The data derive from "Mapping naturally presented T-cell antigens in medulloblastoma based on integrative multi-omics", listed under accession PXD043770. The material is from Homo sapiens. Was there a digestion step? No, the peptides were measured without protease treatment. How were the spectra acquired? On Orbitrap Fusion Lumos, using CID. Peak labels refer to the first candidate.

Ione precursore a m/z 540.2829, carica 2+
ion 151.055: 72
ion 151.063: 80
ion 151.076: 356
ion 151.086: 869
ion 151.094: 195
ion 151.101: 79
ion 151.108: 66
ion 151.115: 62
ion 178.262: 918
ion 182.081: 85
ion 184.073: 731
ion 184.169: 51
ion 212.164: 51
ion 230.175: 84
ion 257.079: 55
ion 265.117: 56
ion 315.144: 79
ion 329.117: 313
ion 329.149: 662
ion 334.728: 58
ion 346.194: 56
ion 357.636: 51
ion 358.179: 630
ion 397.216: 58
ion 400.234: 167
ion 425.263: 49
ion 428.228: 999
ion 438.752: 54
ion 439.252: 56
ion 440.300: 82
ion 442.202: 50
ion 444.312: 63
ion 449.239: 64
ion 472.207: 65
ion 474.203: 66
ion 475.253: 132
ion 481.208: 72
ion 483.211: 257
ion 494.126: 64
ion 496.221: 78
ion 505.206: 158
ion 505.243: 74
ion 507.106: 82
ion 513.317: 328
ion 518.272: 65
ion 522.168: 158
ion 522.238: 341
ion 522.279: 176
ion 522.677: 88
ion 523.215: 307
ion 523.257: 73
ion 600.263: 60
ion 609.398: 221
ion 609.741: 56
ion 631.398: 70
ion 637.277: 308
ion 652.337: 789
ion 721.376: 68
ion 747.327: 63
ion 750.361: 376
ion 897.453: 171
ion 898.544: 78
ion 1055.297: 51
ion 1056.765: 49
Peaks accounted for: 182.081 y1, 265.117 y2-CH4SO, 315.144 b3, 329.117 y2, 400.234 a4, 428.228 b4, 442.202 y3, 475.253 y4-CH4SO, 652.337 y5
Top candidate: GWAIIPLM[+15.9949]Y (98%)
Elemental formula: C53H78N10O12S
Calculated mass: 1078.5521 Da
Precursor error: -0.8 ppm
Bond coverage: 5 of 8
Protein: Phospholipid-transporting ATPase ABCA3 (ABCA3, Q99758)
Location: 1189-1197
Taxon: Homo sapiens
Order not fixed by the main ion series: G1-A3, I5-P6